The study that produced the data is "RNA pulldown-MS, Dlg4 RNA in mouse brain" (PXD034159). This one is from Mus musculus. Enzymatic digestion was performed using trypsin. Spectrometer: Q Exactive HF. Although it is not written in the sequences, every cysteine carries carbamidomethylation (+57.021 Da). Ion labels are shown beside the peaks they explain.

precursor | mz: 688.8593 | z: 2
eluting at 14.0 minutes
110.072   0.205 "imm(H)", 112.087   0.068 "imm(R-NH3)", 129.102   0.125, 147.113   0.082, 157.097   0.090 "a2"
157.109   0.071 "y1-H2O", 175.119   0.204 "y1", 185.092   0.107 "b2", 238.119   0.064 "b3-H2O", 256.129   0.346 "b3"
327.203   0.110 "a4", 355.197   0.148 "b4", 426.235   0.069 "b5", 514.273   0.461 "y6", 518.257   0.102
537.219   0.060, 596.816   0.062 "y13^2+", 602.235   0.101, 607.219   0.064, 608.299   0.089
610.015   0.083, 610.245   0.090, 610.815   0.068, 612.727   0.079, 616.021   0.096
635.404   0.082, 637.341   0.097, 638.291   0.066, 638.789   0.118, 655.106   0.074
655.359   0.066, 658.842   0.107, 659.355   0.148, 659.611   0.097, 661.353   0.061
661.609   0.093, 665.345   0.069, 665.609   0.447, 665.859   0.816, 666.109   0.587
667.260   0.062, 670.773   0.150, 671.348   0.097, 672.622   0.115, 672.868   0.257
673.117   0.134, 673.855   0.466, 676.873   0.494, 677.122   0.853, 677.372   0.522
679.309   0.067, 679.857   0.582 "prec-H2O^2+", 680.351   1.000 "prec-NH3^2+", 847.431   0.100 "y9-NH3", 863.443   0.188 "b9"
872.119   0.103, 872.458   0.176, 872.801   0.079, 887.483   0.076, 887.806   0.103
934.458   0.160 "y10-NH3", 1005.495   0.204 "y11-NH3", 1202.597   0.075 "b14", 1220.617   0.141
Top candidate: SPAVASGHRPGAGGR, 90%
Modified residues: none; Calculated monoisotopic mass: 1375.7069 Da; Precursor error: -2.1 ppm; Neutral mass: 1375.704 Da; Order not fixed by the main ion series: S1-P2, S6-R9, P10-G14